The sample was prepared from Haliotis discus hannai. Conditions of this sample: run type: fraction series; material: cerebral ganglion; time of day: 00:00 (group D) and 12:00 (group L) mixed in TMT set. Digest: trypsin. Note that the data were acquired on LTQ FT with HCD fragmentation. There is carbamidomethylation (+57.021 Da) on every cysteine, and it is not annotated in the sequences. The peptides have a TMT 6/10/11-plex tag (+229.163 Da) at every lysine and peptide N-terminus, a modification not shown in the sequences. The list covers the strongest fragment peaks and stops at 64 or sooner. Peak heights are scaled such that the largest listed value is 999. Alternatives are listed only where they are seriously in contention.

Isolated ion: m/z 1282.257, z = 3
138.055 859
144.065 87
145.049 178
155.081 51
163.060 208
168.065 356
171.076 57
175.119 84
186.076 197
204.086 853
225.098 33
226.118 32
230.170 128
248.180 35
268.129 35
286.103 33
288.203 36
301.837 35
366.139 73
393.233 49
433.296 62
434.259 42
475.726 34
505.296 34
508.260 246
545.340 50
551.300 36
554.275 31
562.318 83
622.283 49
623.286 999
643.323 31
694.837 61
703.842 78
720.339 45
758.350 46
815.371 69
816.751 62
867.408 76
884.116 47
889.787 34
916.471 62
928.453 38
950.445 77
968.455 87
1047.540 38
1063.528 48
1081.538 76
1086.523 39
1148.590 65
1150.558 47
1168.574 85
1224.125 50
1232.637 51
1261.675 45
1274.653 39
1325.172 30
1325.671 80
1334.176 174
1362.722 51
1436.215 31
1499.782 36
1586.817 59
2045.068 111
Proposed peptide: YDDPFTISHTLTANN[+1378.4757]GTVLR as its M+2 isotope (90%)
Molecular formula: C158[13C]4H257N30[15N]O75
Theoretical neutral mass: 3841.7354 Da
Matched intensity: 71%
Backbone bonds with an ion: 12 of 19
Source protein: Hemocyanin type 2 (A0A7R6MNQ8)
Order taken from the database: H9-T10, L11-N15, G16-V18
Explained peaks:
138.055 859 ox HexNAc fragment
144.065 87 ox HexNAc fragment
145.049 178 n/a
155.081 51 n/a
163.060 208 n/a
168.065 356 ox HexNAc-2H2O
171.076 57 n/a
175.119 84 y1
186.076 197 ox HexNAc-H2O
204.086 853 ox HexNAc
225.098 33 internal SH
226.118 32 n/a
230.170 128 intact tag
248.180 35 n/a
268.129 35 n/a
286.103 33 n/a
288.203 36 y2
301.837 35 n/a
366.139 73 ox HexHexNAc
393.233 49 b1
433.296 62 n/a
434.259 42 n/a
475.726 34 n/a
505.296 34 n/a
508.260 246 b2
545.340 50 y5
551.300 36 n/a
554.275 31 n/a
562.318 83 n/a
622.283 49 n/a
623.286 999 b3
643.323 31 n/a
694.837 61 b10-H2O++
703.842 78 b10++
720.339 45 b4
758.350 46 n/a
815.371 69 n/a
816.751 62 n/a
867.408 76 b5
884.116 47 n/a
889.787 34 Y1+++
916.471 62 n/a
928.453 38 n/a
950.445 77 b6-H2O
968.455 87 b6
1047.540 38 n/a
1063.528 48 b7-H2O
1081.538 76 b7
1086.523 39 n/a
1148.590 65 n/a
1150.558 47 b8-H2O
1168.574 85 b8
1224.125 50 n/a
1232.637 51 Y0++
1261.675 45 n/a
1274.653 39 n/a
1325.172 30 n/a
1325.671 80 n/a
1334.176 174 Y1++
1362.722 51 n/a
1436.215 31 n/a
1499.782 36 n/a
1586.817 59 n/a
2045.068 111 n/a